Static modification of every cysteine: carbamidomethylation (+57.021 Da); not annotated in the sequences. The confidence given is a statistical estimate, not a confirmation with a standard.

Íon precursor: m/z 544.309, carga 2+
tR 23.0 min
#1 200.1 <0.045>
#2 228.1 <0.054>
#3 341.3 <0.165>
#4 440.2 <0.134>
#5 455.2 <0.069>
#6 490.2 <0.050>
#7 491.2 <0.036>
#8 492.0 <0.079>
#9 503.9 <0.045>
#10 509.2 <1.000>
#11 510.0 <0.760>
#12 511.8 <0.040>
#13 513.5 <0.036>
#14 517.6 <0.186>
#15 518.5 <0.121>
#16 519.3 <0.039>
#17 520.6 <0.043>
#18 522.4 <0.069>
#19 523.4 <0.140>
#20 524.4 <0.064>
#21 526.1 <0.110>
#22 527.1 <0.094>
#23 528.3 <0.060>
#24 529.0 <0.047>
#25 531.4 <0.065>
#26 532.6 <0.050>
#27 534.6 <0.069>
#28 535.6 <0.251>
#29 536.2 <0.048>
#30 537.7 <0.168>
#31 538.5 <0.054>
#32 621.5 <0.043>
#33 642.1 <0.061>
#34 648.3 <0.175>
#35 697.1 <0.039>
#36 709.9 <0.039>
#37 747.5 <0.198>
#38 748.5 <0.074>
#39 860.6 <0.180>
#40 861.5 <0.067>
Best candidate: NLLVSAAAGSGK (probable, 90%)
Modified residues: none
Formula: C46H82N14O16
Theoretical neutral mass: 1086.6033 Da
Explained intensity: 47%
Backbone bonds with an ion: 4 of 11
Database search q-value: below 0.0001
Source protein: ATP-dependent helicase/nuclease subunit A (addA, A0ABT5UPG0)
Residues: 17-28
Neutral mass: 1086.603 Da
Order not fixed by the main ion series: N1-L2, S5-A6, A7-K12
Peak assignments:
* 200.1 = a2
* 228.1 = b2
* 341.3 = b3
* 440.2 = b4
* 490.2 = y6
* 509.2 = b5-18
* 535.6 = parent-18^2+
* 648.3 = y8
* 747.5 = y9
* 748.5 = y9 iso1
* 860.6 = y10
* 861.5 = y10 iso1

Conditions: The origin of the sample is Eubacterium limosum. Experimental condition: strain: ATCC 8486; material: cells; medium: defined medium with 50 mM proline betaine; treatment: growth substrate proline betaine. Proteins were digested with trypsin. Data acquired on Orbitrap Fusion. Low-resolution MS/MS; allow 0.5 m/z on fragment masses.